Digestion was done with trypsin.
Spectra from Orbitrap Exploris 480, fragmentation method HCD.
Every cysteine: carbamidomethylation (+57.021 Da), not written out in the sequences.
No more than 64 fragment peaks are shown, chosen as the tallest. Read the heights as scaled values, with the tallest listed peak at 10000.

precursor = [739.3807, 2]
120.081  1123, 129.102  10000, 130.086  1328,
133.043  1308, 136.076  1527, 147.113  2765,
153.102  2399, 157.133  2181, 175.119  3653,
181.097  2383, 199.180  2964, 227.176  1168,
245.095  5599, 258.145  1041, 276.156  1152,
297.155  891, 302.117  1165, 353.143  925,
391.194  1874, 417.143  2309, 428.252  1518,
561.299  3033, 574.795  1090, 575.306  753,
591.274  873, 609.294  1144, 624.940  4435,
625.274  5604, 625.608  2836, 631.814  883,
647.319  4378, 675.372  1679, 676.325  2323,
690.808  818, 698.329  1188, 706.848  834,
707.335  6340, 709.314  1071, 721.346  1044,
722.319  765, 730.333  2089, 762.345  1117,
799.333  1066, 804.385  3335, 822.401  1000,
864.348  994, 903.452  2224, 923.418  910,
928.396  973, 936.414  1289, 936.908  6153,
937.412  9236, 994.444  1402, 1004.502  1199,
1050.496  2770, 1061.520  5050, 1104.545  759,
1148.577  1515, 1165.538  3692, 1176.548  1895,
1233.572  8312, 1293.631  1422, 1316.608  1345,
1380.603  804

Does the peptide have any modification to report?
Nope.

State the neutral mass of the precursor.
1476.747 Da [(m/z − 1.00728) × 2].

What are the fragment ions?
147.113 y1; 709.314 y6; 822.401 y7; 1165.538 y10; 1293.631 y11; 647.319 y11(2+); 428.252 b4; 129.102 y1-18; 130.086 y1-17; 804.385 y7-18; 157.133 a2; 120.081 F immonium

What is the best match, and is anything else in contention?
AIKDIDIDDNAFK (prob. 0.99)

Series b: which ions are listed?
b4.

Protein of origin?
Signal recognition particle protein (ffh, Q8A7C3, Bacteroides thetaiotaomicron), residues 358 to 370; it is shared, with other genes numbering 2.

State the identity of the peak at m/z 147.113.
That's y1 at m/z 147.113, in other words the last residue (K), charge 1+.